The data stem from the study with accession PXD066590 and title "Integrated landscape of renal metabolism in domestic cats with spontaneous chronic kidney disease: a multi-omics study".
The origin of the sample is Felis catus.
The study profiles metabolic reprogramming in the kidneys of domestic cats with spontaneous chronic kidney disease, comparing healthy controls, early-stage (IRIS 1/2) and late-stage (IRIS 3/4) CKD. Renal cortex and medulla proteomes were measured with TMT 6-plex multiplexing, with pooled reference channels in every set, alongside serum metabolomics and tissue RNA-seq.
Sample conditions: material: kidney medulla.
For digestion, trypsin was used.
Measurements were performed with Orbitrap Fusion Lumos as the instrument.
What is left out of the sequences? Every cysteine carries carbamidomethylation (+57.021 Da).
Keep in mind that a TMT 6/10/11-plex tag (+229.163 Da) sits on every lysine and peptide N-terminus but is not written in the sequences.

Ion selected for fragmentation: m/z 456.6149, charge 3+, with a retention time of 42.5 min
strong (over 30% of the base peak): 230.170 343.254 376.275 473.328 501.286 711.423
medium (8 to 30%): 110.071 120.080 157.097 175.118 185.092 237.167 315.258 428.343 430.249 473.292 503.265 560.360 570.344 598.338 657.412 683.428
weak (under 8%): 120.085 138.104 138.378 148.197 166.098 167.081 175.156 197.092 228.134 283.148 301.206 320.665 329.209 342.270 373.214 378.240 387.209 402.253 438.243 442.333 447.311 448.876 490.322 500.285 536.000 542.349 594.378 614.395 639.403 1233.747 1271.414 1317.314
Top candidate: AEAPLPSPK, almost certain, 99%
Elemental formula: C57[13C]8H108N12[15N]2O17 | Theoretical neutral mass: 1366.8226 Da | Error: +0.2 ppm | Explained intensity: 65% | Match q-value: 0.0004 | Neutral mass: 1366.823 Da | Order taken from the database: none
Peaks accounted for: internal PS-CO = 157.097; internal PS-H2O = 167.081; internal PS = 185.092; whole tag = 230.170; y_2(2+) = 237.167; b_1 = 301.206; y_4(2+) = 329.209; y_1 = 376.275; a_2 = 402.253; b_2 = 430.249; a_3 = 473.292; y_2 = 473.328; b_3 = 501.286; y_3-H2O = 542.349; y_3 = 560.360; a_4 = 570.344; b_4 = 598.338; y_4-H2O = 639.403; y_4 = 657.412; a_5 = 683.428; b_5 = 711.423